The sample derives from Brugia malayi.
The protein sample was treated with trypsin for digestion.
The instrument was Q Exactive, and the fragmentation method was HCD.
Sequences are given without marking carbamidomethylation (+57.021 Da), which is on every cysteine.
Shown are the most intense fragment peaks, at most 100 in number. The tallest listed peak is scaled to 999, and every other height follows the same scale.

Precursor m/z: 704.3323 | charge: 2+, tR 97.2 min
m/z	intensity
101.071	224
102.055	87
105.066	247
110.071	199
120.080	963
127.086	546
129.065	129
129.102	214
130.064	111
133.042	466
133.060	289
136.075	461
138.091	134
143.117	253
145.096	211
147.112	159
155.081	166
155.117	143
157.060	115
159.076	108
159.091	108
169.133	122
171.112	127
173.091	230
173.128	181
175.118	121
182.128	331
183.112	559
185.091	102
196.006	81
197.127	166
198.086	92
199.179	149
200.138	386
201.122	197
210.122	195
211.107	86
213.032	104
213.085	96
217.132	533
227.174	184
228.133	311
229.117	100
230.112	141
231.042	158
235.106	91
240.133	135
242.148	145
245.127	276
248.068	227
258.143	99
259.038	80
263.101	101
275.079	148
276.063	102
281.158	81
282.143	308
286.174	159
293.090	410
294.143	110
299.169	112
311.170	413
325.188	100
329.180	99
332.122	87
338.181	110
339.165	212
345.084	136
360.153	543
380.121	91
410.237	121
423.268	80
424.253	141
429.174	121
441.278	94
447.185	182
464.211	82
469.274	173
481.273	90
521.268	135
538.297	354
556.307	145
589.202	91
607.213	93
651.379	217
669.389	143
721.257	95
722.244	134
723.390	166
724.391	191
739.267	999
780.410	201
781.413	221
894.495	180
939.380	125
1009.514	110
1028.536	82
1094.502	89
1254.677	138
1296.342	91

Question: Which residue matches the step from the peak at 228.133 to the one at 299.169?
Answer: The distance between the peaks is 71.036, which fits the residue mass of alanine (A), 71.037.

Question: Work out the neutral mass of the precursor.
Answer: First m/z − 1.00728, then × 2: 1406.650 Da.

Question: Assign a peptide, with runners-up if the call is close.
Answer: QVAGISLPFDSCN
Confidence: confident, 99%

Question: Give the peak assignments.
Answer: 133.06 is y1; 293.09 is y2; 380.12 is y3; 739.27 is y6; 939.38 is y8; 228.13 is b2; 299.17 is b3; 469.27 is b5; 556.31 is b6; 669.39 is b7; 1028.54 is b10; 275.08 is y2-H2O; 276.06 is y2-NH3; 721.26 is y6-H2O; 722.24 is y6-NH3; 210.12 is b2-H2O; 211.11 is b2-NH3; 281.16 is b3-H2O; 282.14 is b3-NH3; 338.18 is b4-H2O; 339.17 is b4-NH3; 538.30 is b6-H2O; 651.38 is b7-H2O; 101.07 is a1; 200.14 is a2; 441.28 is a5; 240.13 is internal GIS-H2O; 242.15 is internal AGI; 258.14 is internal GIS; 329.18 is internal AGIS; 360.15 is internal PFD; 447.19 is internal PFDS; 607.21 is internal PFDSC; 120.08 is imm. F; 133.04 is imm. C(cam)

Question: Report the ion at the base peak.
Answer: m/z: 739.267 | Ion: y6 | Description: the last 6 residues (PFDSCN), charge 1+

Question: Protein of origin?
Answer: Bm3465 (Bm3465, A0A0H5S4L9), residues 73 to 85 (shared; other genes: 1).

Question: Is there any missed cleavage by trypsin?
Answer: No missed cleavages.